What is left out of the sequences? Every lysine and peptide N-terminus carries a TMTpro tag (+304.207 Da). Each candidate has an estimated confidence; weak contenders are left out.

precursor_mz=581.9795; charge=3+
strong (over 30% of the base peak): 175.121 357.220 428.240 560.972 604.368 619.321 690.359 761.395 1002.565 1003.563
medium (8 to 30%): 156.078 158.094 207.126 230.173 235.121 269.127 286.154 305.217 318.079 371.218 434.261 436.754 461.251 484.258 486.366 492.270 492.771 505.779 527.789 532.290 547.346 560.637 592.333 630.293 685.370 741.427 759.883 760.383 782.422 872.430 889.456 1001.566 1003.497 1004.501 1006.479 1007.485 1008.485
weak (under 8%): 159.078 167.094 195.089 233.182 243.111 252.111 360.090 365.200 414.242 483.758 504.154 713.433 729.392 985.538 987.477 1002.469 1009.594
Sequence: ELGHNQAASASAQR
Match probability: 0.99
PTMs: only the fixed ones
Chemical formula: C65[13C]7H119N23[15N]2O25
Calculated monoisotopic mass: 1742.8984 Da
Mass error: +10.4 ppm
Explained intensity: 53%
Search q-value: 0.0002
Protein's organism: Mus musculus
Peaks accounted for: y(1)-NH3 158.094, internal-AS 159.078, internal-GH-CO 167.094, y(1) 175.121, internal-GH 195.089, internal-NQ 243.111, internal-HN 252.111, y(2)-NH3 286.154, tag ion 305.217, b(4)^2 371.218, b(5)^2 428.240, b(1) 434.261, y(4) 461.251, b(6)-NH3^2 483.758, b(6)-NH3^2+i 484.258, b(6)^2 492.270, b(7)^2 527.789, y(5) 532.290, b(2) 547.346, b(3) 604.368, y(6) 619.321, y(7) 690.359, a(4) 713.433, b(4) 741.427, y(8) 761.395, y(9)-NH3 872.430, y(9) 889.456, y(10) 1003.497, y(10)+i 1004.501

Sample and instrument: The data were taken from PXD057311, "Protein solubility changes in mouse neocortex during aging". The biological source of the sample is Mus musculus. Recorded for this sample: run type: fraction series; material: neocortex; fraction: basic pH fraction 42. enzyme=trypsin. The fragmentation method was HCD, and the measurements were made on Orbitrap Exploris 480.